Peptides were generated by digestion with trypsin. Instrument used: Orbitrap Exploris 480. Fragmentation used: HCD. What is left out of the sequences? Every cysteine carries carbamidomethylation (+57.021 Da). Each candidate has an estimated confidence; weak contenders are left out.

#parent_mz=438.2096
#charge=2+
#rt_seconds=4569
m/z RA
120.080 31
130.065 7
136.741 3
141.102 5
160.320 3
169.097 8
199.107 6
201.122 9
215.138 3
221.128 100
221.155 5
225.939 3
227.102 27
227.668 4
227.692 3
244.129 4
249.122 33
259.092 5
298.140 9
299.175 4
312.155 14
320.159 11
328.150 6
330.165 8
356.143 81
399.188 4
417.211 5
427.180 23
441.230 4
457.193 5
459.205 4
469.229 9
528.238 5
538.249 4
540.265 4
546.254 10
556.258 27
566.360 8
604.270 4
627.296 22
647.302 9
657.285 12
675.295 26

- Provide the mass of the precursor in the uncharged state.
  874.405 Da; that is (m/z − 1.00728) times 2.

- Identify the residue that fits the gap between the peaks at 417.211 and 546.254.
  The gap amounts to 129.043; the matching residue is glutamate (E) at residue mass 129.043.

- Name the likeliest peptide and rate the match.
  VTEEPMGI (prob. 95%)

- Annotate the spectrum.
  320.159 is y3, 417.211 is y4, 546.254 is y5, 675.295 is y6, 201.122 is b2, 330.165 is b3, 459.205 is b4, 556.258 is b5, 528.238 is y5-H2O, 657.285 is y6-H2O, 312.155 is b3-H2O, 538.249 is b5-H2O, 356.143 is int EEP, 457.193 is int TEEP